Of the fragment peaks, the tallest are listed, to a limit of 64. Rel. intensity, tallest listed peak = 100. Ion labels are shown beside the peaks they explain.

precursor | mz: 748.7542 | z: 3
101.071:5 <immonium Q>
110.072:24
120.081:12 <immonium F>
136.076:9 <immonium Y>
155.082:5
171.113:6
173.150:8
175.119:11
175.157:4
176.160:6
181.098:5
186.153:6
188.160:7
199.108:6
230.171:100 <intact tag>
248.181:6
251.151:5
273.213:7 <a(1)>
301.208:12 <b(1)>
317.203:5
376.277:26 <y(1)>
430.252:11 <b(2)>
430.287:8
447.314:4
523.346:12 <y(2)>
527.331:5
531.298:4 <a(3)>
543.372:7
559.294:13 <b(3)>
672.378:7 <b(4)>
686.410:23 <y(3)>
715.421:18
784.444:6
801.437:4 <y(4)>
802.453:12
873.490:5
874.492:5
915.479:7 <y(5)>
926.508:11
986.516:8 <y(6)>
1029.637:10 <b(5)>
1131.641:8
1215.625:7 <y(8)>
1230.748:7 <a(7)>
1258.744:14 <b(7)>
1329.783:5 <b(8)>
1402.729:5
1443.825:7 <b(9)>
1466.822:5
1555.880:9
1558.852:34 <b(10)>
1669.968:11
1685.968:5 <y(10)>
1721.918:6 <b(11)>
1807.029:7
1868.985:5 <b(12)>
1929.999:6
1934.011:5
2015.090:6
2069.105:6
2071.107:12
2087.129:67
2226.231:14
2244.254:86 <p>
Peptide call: [TMT6plex]-AEELK[TMT6plex]TQANDYFK[TMT6plex] [99%]
Elemental formula: C93[13C]12H165N20[15N]3O30 | Mass error: +0.1 ppm | Share of listed intensity explained: 56% | Bonds covered: 11 of 12 | Species: Homo sapiens | Neutral mass: 2243.241 Da | Order not shown by the fragments: T6-Q7

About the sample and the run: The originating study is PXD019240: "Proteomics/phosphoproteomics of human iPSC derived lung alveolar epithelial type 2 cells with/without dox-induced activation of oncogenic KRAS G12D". Sample source (organism): Homo sapiens. Conditions of this sample: strain: iPSC line with NKX2-1 GFP and SFTPC tdTomato reporters; material: iPSC-derived alveolar epithelial type 2 cells; genotype: doxycycline-inducible KRAS G12D in AAVS1; extract: whole proteome; tmt mix: doxycycline vs vehicle. The protein sample was treated with trypsin for digestion. Measured on Q Exactive HF-X. Fragments with a clear isotope pattern were recalculated as singly charged ions.